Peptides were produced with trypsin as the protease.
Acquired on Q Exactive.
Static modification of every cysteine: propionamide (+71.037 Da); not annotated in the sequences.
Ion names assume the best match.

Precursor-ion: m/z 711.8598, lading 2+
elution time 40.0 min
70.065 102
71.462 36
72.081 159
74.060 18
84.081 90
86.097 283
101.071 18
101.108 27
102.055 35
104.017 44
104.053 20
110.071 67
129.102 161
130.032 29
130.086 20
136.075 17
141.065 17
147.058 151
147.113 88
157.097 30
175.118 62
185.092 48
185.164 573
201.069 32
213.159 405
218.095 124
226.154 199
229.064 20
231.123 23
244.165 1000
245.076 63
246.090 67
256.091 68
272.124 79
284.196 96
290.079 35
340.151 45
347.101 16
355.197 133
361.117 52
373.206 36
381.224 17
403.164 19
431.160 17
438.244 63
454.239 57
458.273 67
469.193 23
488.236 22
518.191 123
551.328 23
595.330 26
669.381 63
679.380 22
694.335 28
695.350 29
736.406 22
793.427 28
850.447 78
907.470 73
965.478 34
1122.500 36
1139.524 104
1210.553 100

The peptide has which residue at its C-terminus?
K, lysine.

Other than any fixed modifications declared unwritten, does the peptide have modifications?
Modifications to report: none.

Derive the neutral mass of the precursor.
Result 1421.705 Da; calc: (m/z − 1.00728) × 2.

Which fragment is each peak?
y1: 147.113
y2: 244.165
y3: 381.224
y4: 438.244
y5: 551.328
y7: 679.380
y8: 736.406
y9: 793.427
y10: 850.447
y11: 965.478
y12: 1139.524
y13: 1210.553
b2: 213.159
b3: 284.196
y1-H2O: 129.102
y1-NH3: 130.086
y2-H2O: 226.154
y12-NH3: 1122.500
a2: 185.164
int. AC-CO: 218.095
int. AC: 246.090
int. CD: 290.079
int. CDG: 347.101
int. ACD: 361.117
imm. P: 70.065
imm. V: 72.081
imm. K-NH3: 84.081
imm. L/I: 86.097
imm. K: 101.108
imm. H: 110.071

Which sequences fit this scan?
VIACDGGGGALGHPK, almost certain, 99%

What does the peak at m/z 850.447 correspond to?
The signal at m/z 850.447 is annotated y10: the last 10 residues (GGGGALGHPK), charge 1+.